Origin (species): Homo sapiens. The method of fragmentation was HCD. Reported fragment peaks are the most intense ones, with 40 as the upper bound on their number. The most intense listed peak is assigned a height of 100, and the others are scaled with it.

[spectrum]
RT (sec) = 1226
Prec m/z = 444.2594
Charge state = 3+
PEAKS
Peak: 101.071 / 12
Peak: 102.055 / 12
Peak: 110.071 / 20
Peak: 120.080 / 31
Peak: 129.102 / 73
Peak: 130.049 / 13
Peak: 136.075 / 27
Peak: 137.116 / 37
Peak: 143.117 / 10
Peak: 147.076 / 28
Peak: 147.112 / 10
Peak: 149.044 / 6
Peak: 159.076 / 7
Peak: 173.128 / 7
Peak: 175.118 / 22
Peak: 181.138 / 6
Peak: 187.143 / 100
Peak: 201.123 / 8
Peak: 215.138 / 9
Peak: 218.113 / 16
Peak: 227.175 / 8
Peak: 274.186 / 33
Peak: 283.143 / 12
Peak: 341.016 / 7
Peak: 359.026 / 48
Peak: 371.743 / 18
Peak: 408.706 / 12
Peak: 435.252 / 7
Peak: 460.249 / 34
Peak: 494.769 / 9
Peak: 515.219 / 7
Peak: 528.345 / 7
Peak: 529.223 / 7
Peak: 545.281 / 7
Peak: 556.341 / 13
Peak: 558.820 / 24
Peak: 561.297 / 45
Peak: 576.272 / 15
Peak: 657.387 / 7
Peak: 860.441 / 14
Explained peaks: 102.055 imm. E, 175.118 y1, 187.143 a2, 215.138 b2, 274.186 y2, 460.249 y4, 494.769 y9^2, 528.345 b5, 558.820 y10^2, 561.297 y5, 657.387 b6, 860.441 y8
Proposed sequence: TIKKGEITGEVR, probability 0.99
Modifications: none; Chemical formula: C57H103N17O19; Theoretical neutral mass: 1329.7616 Da; Share of listed intensity explained: 40%; Protein: Filamin-A (FLNA, P21333); Position in protein: 1798-1809; Taxon: Homo sapiens; Measured neutral mass: 1329.756 Da